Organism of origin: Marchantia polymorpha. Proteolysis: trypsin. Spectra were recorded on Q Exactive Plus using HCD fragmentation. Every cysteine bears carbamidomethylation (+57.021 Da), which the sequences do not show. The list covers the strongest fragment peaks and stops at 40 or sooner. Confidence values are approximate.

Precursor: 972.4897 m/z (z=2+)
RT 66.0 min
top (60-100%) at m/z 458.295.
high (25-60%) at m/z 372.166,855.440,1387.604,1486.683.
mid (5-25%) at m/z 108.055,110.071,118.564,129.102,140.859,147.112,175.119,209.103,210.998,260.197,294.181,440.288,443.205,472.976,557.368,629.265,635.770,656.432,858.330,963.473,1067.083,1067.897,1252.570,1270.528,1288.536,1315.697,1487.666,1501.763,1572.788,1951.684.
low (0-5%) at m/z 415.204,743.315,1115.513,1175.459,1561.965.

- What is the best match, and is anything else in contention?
  YAHAGENDESTIVVPTLK (prob. 0.99)

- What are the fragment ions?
  458.30 y4+
1486.68 b14+
855.44 y16++
372.17 b3+
1387.60 b13+
443.21 b4+
557.37 y5+
1501.76 y14+
963.47 parent-H2O++
1572.79 y15+
110.07 Imm-H
1288.54 b12+
440.29 y4-H2O+
260.20 y2+
209.10 internal AH
129.10 y1-H2O+
147.11 y1+
629.27 b6+
635.77 b12-H2O++
1315.70 y12+
656.43 y6+
1270.53 b12-H2O+
858.33 b8+
1175.46 b11+
415.20 a4+
743.32 b7+

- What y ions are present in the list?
  y1, y2, y4, y5, y6, y12, y14, y15 and y16.

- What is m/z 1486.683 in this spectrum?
  m/z 1486.683: b14+, the first 14 residues (YAHAGENDESTIVV), charge 1+.